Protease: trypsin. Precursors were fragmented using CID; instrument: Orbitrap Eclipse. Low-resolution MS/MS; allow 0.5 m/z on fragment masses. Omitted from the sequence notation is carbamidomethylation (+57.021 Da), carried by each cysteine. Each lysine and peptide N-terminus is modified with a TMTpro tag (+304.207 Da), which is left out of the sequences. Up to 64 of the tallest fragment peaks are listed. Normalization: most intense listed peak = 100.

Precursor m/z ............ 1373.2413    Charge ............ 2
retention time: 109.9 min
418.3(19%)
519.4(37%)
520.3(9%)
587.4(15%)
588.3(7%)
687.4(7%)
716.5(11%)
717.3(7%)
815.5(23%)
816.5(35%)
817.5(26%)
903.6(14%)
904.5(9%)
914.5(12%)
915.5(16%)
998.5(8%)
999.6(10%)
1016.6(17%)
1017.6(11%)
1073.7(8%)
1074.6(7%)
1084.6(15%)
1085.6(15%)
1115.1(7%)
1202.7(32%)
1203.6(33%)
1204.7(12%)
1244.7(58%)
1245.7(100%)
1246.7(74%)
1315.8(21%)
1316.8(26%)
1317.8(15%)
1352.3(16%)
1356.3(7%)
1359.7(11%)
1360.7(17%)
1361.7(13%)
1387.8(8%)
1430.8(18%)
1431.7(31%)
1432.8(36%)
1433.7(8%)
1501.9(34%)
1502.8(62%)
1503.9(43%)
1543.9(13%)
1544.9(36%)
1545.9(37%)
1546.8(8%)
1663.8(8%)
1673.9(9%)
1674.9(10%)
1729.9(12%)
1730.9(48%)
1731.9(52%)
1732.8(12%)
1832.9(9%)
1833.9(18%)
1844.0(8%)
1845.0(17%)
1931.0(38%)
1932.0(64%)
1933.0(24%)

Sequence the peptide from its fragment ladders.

Precursor (2+) at m/z 1373.2413: neutral mass 2744.468 Da.

y series | from C-terminus | start H2O + H+ (19.018):
y? 587.4: +568.4 = residues left unassigned
y? 716.5: +129.1 = E
y? 815.5: +99.0 = V
y? 914.5: +99.0 = V
y? 1084.6: +170.1 = perhaps A + V, or G + L/I (order unknown)
y? 1244.7: +160.1 = C(+57.02)
y? 1359.7: +115.0 = D
y? 1430.8: +71.1 = A
y? 1543.9: +113.1 = L/I
y? 1729.9: +186.0 = perhaps W, or A + D, or E + G, or S + V (order unknown)
Subtract the last y ion from the whole peptide (MH+): 1015.6 = residues left unassigned

b ions read from the N-terminal end; the starting point is a proton (1.007):
b1 418.3: +417.3 = L/I with the terminal +304.21
b2 519.4: +101.1 = T
b4 687.4: +168.0 = perhaps A + P (order unknown)
b5 816.5: +129.1 = E
b6 903.6: +87.1 = S
b7 1016.6: +113.0 = L/I
b8 1073.7: +57.1 = G
b9 1202.7: +129.0 = E
b10 1315.8: +113.1 = L/I
b? 1501.9: +186.1 = perhaps W, or A + D, or E + G, or S + V (order unknown)
b? 1931.0: +429.1 = residues left unassigned

Putting the steps together: LT{168.0}ESLGELADC{170.1}VVE{568.4}. This is not a full sequence. L is written for L/I.

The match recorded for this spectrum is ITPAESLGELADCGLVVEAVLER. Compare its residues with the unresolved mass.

PA accounts for the 168.0 gap (calc. 168.090).
GL accounts for the 170.1 gap (calc. 170.106).
AVLER accounts for the 568.4 gap (calc. 568.333).
Peptide mass: 2744.459 Da (calculated).

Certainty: 99%
Fragment ions:
mz,ion
418.3,b(1)
519.4,b(2)
520.3,b(2) 13C
587.4,y(5)
588.3,y(5) 13C
687.4,b(4)
716.5,y(6)
815.5,y(7)
816.5,b(5)
903.6,b(6)
904.5,b(6) 13C
914.5,y(8)
998.5,b(7)-H2O
999.6,b(7)-NH3
1016.6,b(7)
1017.6,b(7) 13C
1073.7,b(8)
1084.6,y(10)
1202.7,b(9)
1244.7,y(11)
1315.8,b(10)
1359.7,y(12)
1430.8,y(13)
1501.9,b(12)
1543.9,y(14)
1729.9,y(16)
1931.0,b(16)